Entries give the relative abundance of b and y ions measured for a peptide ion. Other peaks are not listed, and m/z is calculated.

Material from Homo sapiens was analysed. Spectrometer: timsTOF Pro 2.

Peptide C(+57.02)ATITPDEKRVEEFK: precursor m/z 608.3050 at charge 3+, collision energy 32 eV
232.075 48 b(2)
294.181 99 y(2)
333.123 50 b(3)
446.207 23 b(4)
468.269 40 y(7)^2
532.790 43 y(8)^2
547.254 23 b(5)
552.266 33 y(4)
638.830 42 y(10)^2
689.354 75 y(11)^2
745.896 64 y(12)^2
759.334 17 b(7)
796.420 100 y(13)^2
807.436 29 y(6)
831.938 39 y(14)^2
1179.600 26 y(9)
1276.653 27 y(10)
1377.701 28 y(11)

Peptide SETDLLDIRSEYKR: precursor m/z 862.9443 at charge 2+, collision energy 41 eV
466.277 43 y(3)
682.352 100 y(5)
951.537 56 y(7)
1043.537 56 b(9)
1550.770 20 b(13)

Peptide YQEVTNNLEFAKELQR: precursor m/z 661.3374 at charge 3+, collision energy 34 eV
545.304 40 y(4)
624.341 100 y(10)^2
681.362 77 y(11)^2
731.886 82 y(12)^2
744.436 85 y(6)
781.420 67 y(13)^2
845.942 78 y(14)^2
849.374 46 b(7)
891.505 68 y(7)
1020.547 45 y(8)